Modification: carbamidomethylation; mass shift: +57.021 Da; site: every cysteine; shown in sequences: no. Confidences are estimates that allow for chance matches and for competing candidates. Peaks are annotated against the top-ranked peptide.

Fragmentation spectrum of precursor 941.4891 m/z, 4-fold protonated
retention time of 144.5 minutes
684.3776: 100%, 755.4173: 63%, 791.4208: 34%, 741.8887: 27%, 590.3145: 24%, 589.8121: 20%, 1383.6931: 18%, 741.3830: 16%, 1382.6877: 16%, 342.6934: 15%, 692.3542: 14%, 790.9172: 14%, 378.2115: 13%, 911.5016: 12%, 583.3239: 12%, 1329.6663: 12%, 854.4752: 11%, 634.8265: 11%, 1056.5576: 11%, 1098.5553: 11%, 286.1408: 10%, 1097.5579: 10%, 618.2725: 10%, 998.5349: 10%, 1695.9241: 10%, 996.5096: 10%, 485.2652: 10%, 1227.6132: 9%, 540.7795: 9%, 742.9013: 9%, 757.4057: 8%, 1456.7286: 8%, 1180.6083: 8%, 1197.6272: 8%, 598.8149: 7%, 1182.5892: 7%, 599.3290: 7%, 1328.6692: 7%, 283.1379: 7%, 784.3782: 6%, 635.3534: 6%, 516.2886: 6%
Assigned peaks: y6+ at 684.3776; y7+ at 755.4173; b13+ 13C at 1383.6931; b13+ at 1382.6877; y6++ at 342.6934; y7++ at 378.2115; y9+ at 911.5016; b5+ at 583.3239; y8+ at 854.4752; b10+ 13C at 1098.5553; VAD internal at 286.1408; b10+ at 1097.5579; y10+ at 998.5349; b9+ at 996.5096; y13+ at 1227.6132; y15+ at 1456.7286; y14+ at 1328.6692; PAN internal at 283.1379; y16-NH3++ at 784.3782; y4+ at 516.2886
Peptide candidates:
1) SPWLVGNELTVADVVLWSVLQQTGDGSGVAPANVQR (90%)
Mods: none
Share of listed intensity explained: 56%
Cleavages seen: 13 of 35
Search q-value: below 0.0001
Taxon: Cricetulus griseus
Precursor neutral mass: 3761.927 Da
Stretches of unproven order: S1-V5, G6-L9, V11-D13, V14-Q21, G24-G26, P31-A32, N33-R36

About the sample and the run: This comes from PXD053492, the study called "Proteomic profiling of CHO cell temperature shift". The sample was obtained from Cricetulus griseus. Conditions of this sample: strain: CHO-K1 (monoclonal antibody producing); material: cells; medium: SFM-II; treatment: temperature shift to 31 °C. Digested with trypsin. MS2 spectra: HCD, acquired on Orbitrap Eclipse.